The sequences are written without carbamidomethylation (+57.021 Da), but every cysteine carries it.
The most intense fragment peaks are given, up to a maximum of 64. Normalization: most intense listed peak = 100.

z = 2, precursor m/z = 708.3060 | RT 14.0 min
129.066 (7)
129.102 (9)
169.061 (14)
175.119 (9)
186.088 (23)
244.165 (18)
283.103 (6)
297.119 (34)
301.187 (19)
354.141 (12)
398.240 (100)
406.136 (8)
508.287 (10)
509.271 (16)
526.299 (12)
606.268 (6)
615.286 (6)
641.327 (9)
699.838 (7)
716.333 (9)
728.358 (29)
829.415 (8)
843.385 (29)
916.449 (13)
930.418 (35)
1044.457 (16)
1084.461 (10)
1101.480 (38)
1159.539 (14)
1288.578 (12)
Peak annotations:
| m/z | ion |
|---|---|
| 244.165 | y2 +PK |
| 301.187 | y3 +G |
| 398.240 | y4 +P |
| 526.299 | y5 +Q |
| 641.327 | y6 +D |
| 728.358 | y7 +S |
| 843.385 | y8 +D |
| 930.418 | y9 +S |
| 1044.457 | y10 +N |
| 1101.480 | y11 +G |
| 129.102 | y1-H2O |
| 509.271 | y5-NH3 |
| 1084.461 | y11-NH3 |
| 606.268 | y12-H2O++ |
| 169.061 | b2-H2O |
| 297.119 | b3-H2O |
| 354.141 | b4-H2O |
| 186.088 | int. GQ |
ID: EGQGNSDSDQPGPK
Estimated confidence: 0.99
Modifications: none; Molecular formula: C55H86N18O26; Theoretical neutral mass: 1414.5961 Da; Error: +1.0 ppm; Intensity explained: 80%; Bond coverage: 10 of 13; Observed mass: 1414.597 Da

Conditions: Sample origin: Homo sapiens. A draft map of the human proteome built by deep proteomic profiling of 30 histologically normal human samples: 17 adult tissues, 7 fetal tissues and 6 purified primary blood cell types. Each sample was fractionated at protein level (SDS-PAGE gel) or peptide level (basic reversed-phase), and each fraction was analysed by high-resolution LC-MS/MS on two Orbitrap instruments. Proteolysis: trypsin. Fragmentation mode: HCD.